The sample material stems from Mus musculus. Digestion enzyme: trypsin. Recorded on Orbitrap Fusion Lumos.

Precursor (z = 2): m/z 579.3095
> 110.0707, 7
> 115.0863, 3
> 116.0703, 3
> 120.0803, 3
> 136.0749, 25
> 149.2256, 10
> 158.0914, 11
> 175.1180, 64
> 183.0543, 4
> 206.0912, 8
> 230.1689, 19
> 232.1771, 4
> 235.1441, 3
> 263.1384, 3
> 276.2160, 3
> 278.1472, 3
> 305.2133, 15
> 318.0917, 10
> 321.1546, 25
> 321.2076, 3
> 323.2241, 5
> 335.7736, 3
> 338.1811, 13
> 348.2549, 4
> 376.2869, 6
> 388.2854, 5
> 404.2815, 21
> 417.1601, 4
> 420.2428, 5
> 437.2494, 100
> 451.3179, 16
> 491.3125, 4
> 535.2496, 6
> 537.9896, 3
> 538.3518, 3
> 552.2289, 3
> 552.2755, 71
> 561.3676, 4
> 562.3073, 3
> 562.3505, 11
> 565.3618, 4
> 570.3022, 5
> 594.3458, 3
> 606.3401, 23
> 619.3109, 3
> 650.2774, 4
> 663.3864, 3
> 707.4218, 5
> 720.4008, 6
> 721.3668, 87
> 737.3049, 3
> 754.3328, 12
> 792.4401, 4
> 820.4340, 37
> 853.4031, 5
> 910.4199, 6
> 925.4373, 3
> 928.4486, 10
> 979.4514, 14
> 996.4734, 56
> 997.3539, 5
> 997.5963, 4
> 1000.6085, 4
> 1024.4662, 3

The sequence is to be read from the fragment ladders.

The 2+ precursor at m/z 579.3095 corresponds to a neutral mass of 1156.604 Da.

Start at 19.018 (water plus a proton) and follow the y series from the C-terminus:
y1 175.1180: +156.1002 = R
y2 338.1811: +163.0631 = Y
y3 437.2494: +99.0683 = V
y4 552.2755: +115.0261 = D
y6 754.3328: +202.0573 = a gap, perhaps D + S
Going from the last y ion to the whole peptide (MH+): 403.28 = V with the terminal +304.21

The b series goes from the N-terminus, and its starting value is a proton (1.007):
b1 404.2815: +403.2742 = V with the terminal +304.21
b2 491.3125: +87.0310 = S
b3 606.3401: +115.0276 = D
b4 721.3668: +115.0267 = D
b5 820.4340: +99.0672 = V
Whole peptide (MH+, less water) minus the last b ion: 319.17 = a gap, perhaps R + Y

Answer: the peptide is [TMTpro]-VSDDVYR, with calculated mass 1156.605 Da.

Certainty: 0.99
Peak assignments: y_3 at 437.2494; b_4 at 721.3668; y_4 at 552.2755; y_1 at 175.1180; b_5 at 820.4340; Y immonium at 136.0749; y_2-NH3 at 321.1546; b_3 at 606.3401; b_1 at 404.2815; cleaved tag at 305.2133; y_2 at 338.1811; y_6 at 754.3328; y_1-NH3 at 158.0914; int SDD at 318.0917; a_1 at 376.2869; y_4-NH3 at 535.2496; parent-H2O++ at 570.3022; b_2 at 491.3125; int SDDV at 417.1601; a_5 at 792.4401; y_5-NH3 at 650.2774; int VY at 263.1384; int VY-CO at 235.1441; y_6-NH3 at 737.3049